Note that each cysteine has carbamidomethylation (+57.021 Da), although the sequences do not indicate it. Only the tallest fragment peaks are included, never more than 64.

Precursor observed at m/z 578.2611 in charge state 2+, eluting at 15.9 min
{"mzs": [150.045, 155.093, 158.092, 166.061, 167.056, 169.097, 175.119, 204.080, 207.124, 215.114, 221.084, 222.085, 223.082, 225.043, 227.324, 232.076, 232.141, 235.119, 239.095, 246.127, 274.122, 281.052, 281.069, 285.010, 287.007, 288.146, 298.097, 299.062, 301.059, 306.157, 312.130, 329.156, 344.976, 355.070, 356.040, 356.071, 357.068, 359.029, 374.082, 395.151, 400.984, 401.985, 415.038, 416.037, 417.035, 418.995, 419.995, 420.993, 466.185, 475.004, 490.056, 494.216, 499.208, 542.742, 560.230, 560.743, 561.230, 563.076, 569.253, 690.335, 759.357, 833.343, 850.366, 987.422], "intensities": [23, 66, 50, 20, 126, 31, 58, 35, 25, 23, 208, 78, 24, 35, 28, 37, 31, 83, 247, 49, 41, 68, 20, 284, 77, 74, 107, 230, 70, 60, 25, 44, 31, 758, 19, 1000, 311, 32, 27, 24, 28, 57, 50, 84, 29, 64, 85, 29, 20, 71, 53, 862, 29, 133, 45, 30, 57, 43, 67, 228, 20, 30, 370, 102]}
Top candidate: APHCICANGR, probability 0.99
PTMs: only the fixed ones
Bonds covered: 6 of 9
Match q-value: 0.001
Neutral mass: 1154.508 Da
Termini: one end was not made by the enzyme
Residues the ladder does not order: I5-N8
Marked peaks: 175.119 is y1, 232.141 is y2, 690.335 is y6, 850.366 is y7, 987.422 is y8, 494.216 is y8++, 542.742 is y9++, 169.097 is b2, 306.157 is b3, 466.185 is b4, 158.092 is y1-NH3, 215.114 is y2-NH3, 329.156 is y3-NH3, 560.230 is y5-NH3, 833.343 is y7-NH3, 288.146 is b3-H2O, 569.253 is p-H2O++, 395.151 is int PHC

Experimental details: Sample details: material: plasma. The proteins underwent trypsin digestion. Note that fragmentation was by HCD.